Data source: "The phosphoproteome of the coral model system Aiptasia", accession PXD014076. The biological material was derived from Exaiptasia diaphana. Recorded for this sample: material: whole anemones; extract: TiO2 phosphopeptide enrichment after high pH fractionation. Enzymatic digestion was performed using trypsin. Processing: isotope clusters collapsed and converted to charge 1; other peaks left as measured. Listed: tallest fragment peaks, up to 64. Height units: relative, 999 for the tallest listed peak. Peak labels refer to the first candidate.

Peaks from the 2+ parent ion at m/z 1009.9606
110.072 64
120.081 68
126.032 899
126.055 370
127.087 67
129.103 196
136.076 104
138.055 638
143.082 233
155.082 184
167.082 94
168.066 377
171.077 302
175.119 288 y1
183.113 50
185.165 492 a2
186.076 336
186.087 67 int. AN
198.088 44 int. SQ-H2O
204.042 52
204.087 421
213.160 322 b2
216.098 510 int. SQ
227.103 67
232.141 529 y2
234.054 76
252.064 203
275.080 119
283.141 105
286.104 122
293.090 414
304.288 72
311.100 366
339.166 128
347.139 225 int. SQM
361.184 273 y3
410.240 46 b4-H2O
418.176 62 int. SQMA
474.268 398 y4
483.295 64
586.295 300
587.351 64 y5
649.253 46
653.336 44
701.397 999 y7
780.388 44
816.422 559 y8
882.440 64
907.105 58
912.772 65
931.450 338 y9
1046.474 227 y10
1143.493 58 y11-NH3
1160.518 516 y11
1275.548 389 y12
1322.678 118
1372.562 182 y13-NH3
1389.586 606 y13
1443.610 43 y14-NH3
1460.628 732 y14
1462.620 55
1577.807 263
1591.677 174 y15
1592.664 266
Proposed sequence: VISQMANDNDDDGGILEGR
Est. probability: 99%
Formula: C80H131N25O34S
Matched intensity: 52%
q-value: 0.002
Protein: Transglutaminase-like domain-containing protein (A0A913YA68)
Location: 302-320
Species: Exaiptasia diaphana
Observed mass: 2017.907 Da